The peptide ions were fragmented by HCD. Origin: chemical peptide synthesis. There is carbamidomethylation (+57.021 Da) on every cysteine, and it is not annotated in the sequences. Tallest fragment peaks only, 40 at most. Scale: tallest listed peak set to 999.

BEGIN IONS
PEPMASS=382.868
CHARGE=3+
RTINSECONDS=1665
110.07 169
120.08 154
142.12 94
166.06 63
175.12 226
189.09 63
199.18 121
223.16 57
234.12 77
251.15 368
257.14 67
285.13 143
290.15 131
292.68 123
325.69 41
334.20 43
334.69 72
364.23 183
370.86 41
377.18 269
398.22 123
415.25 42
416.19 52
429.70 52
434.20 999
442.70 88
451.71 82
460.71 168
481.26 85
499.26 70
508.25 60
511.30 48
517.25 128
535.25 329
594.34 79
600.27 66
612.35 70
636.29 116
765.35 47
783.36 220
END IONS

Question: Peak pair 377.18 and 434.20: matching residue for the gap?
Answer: The peaks are 57.02 apart, matching glycine (G) with residue mass 57.02.

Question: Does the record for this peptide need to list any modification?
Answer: No, none to report.

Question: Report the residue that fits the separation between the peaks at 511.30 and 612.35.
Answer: Observed difference: 101.05. Matching residue: threonine (T). Residue mass: 101.05.

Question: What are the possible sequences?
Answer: LLHFTTGSDR
Confidence: high, 99%
Other candidates: n/a

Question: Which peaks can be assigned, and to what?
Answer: 175.12 y1; 290.15 y2; 377.18 y3; 189.09 y3++; 434.20 y4; 535.25 y5; 636.29 y6; 783.36 y7; 460.71 y8++; 517.25 y9++; 364.23 b3; 511.30 b4; 612.35 b5; 416.19 y4-H2O; 765.35 y7-H2O; 451.71 y8-H2O++; 508.25 y9-H2O++; 594.34 b5-H2O; 199.18 a2; 223.16 internal LH-CO; 251.15 internal LH; 257.14 internal HF-CO; 285.13 internal HF; 398.22 internal LHF; 110.07 imm(H); 120.08 imm(F)

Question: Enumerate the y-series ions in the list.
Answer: y1, y2, y3, y4, y5, y6, y7, y8 and y9.

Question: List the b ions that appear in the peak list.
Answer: b3, b4 and b5.

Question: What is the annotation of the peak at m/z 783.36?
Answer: Identity of m/z 783.36: y7 - the last 7 residues (FTTGSDR), charge 1+.

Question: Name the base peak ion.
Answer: m/z 434.20 is labelled y4, which refers to the last 4 residues (GSDR), charge 1+.